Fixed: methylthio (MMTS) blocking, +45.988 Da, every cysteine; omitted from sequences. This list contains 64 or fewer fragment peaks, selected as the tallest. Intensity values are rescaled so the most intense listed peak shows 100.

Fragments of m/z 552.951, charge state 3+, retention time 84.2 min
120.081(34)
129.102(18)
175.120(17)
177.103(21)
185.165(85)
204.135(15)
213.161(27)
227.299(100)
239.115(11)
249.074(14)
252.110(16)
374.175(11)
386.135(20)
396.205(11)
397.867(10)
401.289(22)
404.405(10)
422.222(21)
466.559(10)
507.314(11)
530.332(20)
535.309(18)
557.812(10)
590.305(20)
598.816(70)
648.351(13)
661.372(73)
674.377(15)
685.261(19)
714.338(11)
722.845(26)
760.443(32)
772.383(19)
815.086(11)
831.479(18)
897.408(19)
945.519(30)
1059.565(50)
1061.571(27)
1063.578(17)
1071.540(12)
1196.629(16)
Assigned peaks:
* 185.165 = a2
* 661.372 = y5
* 598.816 = y10++
* 1059.565 = y9
* 760.443 = y6
* 945.519 = y8
* 213.161 = b2
* 722.845 = y12++
* 401.289 = y3
* 530.332 = y4
* 590.305 = y10-NH3++
* 386.135 = CVH internal
* 772.383 = y13++
* 897.408 = b8
* 831.479 = y7
* 175.120 = y1
* 1196.629 = y10
* 252.110 = HN internal
* 249.074 = VC internal
* 648.351 = y11++
* 714.338 = y12-NH3++
* 374.175 = MEL internal
Candidate: IVCVHNNAVMELLR
Confidence in the match: almost certain, 99%
Other contenders: none found
PTMs: only the fixed ones; Elemental formula: C70H121N21O19S3; Theoretical neutral mass: 1655.8310 Da; Bonds covered: 12 of 13; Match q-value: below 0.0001; Protein's organism: Arabidopsis thaliana; Stretches of unproven order: none

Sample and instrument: The biological material was derived from Arabidopsis thaliana. Conditions of this sample: strain: Col-0; material: seedlings, 7-day-old; extract: streptavidin pull-down of biotinylated proteins, on-bead trypsin digest. Protein cleavage by trypsin. Mass spectrometer Orbitrap Exploris 480, fragmentation HCD.